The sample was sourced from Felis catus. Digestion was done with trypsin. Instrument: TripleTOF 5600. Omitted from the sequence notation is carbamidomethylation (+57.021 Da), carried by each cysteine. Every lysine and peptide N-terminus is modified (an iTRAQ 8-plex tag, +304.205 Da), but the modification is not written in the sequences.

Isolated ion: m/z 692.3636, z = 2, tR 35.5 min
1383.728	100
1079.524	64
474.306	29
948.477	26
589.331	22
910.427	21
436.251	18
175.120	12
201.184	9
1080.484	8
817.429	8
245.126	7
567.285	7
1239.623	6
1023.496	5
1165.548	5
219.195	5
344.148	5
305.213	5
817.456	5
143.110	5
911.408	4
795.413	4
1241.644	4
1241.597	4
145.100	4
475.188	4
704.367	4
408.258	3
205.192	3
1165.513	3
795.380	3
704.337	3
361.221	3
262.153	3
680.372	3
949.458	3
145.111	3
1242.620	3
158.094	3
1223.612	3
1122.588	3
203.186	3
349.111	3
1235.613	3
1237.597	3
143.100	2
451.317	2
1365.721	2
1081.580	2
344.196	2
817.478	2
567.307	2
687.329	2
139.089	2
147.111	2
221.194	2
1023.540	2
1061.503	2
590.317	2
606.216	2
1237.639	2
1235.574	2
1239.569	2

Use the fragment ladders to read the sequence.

Neutral precursor mass: 1382.713 Da, from m/z 692.3636 at charge 2+.

The y ladder begins at 19.018 (water plus a proton) and is read from the C-terminus:
y1 175.120: +156.102 = R
y2 262.153: +87.033 = S
y3 361.221: +99.068 = V
y4 474.306: +113.085 = L/I
y5 589.331: +115.025 = D
y6 704.367: +115.036 = D
y8 948.477: +244.110 = a mass that would fit F + P, or L/I + M
End of the y ladder to MH+: 435.24 = M with the terminal +304.21

Stepping through the b ions from the N-terminus, beginning from a proton (1.007):
b1 436.251: +435.244 = M with the terminal +304.21
b2 567.285: +131.034 = M
b3 680.372: +113.087 = L/I
b4 795.413: +115.041 = D
b5 910.427: +115.014 = D
b6 1023.496: +113.069 = L/I
From: last b ion; to: whole peptide (MH+ - H2O); difference: 342.21 = an unread stretch

It matches MMLDDIVSR, which is 1382.720 Da by calculation. The masses do not tell L from I, so that choice is not read from the ladders.

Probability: 0.99
Identified fragments: y1+ 175.12 | y2+ 262.15 | y3+ 361.22 | y4+ 474.31 | y5+ 589.33 | y6+ 704.37 | y7+ 817.43 | y8+ 948.48 | b1+ 436.25 | b2+ 567.29 | b3+ 680.37 | b4+ 795.41 | b5+ 910.43 | b6+ 1023.50 | b7+ 1122.59 | y1-NH3+ 158.09 | y2-NH3+ 245.13 | y3-NH3+ 344.20 | y6-NH3+ 687.33 | a1+ 408.26 | prec+ 1383.73 | internal-LDD 344.15 | internal-MLDD 475.19 | cleaved tag 305.21